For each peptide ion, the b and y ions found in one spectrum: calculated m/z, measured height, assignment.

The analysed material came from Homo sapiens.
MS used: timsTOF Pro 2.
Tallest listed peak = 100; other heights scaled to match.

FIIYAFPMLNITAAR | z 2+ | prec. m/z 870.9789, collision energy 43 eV
1. 246.156;5.6 (y2)
2. 261.160;5.9 (b2)
3. 317.193;6.0 (y3)
4. 374.244;9.2 (b3)
5. 418.241;7.0 (y4)
6. 531.325;4.7 (y5)
7. 537.307;14.9 (b4)
8. 608.344;11.2 (b5)
9. 645.368;9.1 (y6)
10. 755.413;19.4 (b6)
11. 758.452;12.6 (y7)
12. 852.465;6.4 (b7)
13. 889.492;9.8 (y8)
14. 983.506;6.5 (b8)
15. 986.545;100.0 (y9)
16. 1096.590;5.5 (b9)
17. 1133.614;21.6 (y10)
18. 1204.651;5.8 (y11)
19. 1210.633;4.3 (b10)
20. 1367.714;3.3 (y12)
21. 1480.798;6.3 (y13)
22. 1593.882;0.8 (y14)

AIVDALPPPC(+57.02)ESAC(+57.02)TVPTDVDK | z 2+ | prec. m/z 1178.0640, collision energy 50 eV
1. 399.224;52.5 (b4)
2. 470.261;51.4 (b5)
3. 583.345;100.0 (b6)
4. 674.336;33.7 (y6)
5. 680.398;50.8 (b7)
6. 777.451;30.4 (b8)
7. 874.452;23.2 (y8)
8. 1321.646;25.4 (b13)
9. 1578.677;6.1 (y14)

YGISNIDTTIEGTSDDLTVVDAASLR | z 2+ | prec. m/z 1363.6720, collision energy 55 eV
1. 517.309;20.3 (y5)
2. 632.336;100.0 (y6)
3. 731.405;69.5 (y7)
4. 763.362;39.8 (b7)
5. 830.473;9.3 (y8)
6. 864.410;61.0 (b8)
7. 1207.584;82.2 (b11)
8. 1274.659;69.5 (y12)
9. 1361.691;7.6 (y13)
10. 1365.653;63.6 (b13)

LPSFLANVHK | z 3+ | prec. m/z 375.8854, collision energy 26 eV
1. 284.172;9.5 (y2)
2. 298.176;56.7 (b3)
3. 383.240;29.5 (y3)
4. 414.740;48.1 (y7^2)
5. 445.245;28.1 (b4)
6. 497.283;27.1 (y4)
7. 568.320;67.1 (y5)
8. 681.404;100.0 (y6)
9. 828.473;30.0 (y7)
10. 915.505;47.6 (y8)

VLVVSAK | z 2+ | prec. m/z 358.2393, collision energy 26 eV
1. 213.160;37.9 (b2)
2. 218.150;36.2 (y2)
3. 305.182;29.8 (y3)
4. 312.228;20.2 (b3)
5. 404.250;69.1 (y4)
6. 503.319;52.5 (y5)
7. 616.403;100.0 (y6)

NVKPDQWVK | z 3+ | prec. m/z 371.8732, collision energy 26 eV
1. 246.181;94.2 (y2)
2. 342.214;81.7 (b3)
3. 432.261;76.0 (y3)
4. 554.293;99.0 (b5)
5. 560.319;52.9 (y4)
6. 675.346;100.0 (y5)
7. 682.352;59.6 (b6)
8. 772.399;78.9 (y6)

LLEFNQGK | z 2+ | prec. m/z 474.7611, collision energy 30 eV
1. 227.175;15.9 (b2)
2. 332.193;9.4 (y3)
3. 356.218;13.0 (b3)
4. 446.236;17.0 (y4)
5. 593.304;38.1 (y5)
6. 617.329;5.8 (b5)
7. 722.347;100.0 (y6)
8. 835.431;47.0 (y7)